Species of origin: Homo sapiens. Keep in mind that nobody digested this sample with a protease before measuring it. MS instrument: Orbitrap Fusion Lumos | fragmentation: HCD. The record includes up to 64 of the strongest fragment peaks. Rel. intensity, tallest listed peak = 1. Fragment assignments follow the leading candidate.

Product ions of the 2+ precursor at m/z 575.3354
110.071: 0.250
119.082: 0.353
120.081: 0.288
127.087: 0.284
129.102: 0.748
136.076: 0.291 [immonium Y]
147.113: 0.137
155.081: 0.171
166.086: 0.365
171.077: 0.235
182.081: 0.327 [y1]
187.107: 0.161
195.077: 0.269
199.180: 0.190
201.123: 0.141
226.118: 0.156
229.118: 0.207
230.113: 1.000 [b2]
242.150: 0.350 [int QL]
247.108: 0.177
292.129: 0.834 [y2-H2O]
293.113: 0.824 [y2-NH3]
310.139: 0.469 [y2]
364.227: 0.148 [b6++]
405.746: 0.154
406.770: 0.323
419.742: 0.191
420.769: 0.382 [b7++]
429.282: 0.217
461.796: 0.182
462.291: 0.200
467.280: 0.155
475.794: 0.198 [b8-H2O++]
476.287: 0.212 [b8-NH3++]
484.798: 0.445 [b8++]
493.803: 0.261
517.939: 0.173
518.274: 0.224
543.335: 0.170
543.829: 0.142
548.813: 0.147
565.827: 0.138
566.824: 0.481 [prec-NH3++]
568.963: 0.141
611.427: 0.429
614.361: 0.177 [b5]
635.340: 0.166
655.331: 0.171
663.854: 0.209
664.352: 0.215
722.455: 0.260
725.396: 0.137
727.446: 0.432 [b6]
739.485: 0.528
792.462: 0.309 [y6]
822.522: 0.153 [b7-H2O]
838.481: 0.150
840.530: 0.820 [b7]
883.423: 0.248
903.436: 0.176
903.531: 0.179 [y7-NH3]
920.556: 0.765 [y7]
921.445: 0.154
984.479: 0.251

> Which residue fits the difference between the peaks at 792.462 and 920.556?
The difference is 128.094, which corresponds to lysine (K), residue mass 128.095.

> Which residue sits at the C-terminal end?
Y, tyrosine.

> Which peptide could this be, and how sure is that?
TQKKQLLQY
Match probability: 99%

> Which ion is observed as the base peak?
The signal at m/z 230.113 is annotated b2: the first 2 residues (TQ), charge 1+.

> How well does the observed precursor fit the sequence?
The m/z calculates to 575.3350, so the error is +0.8 ppm.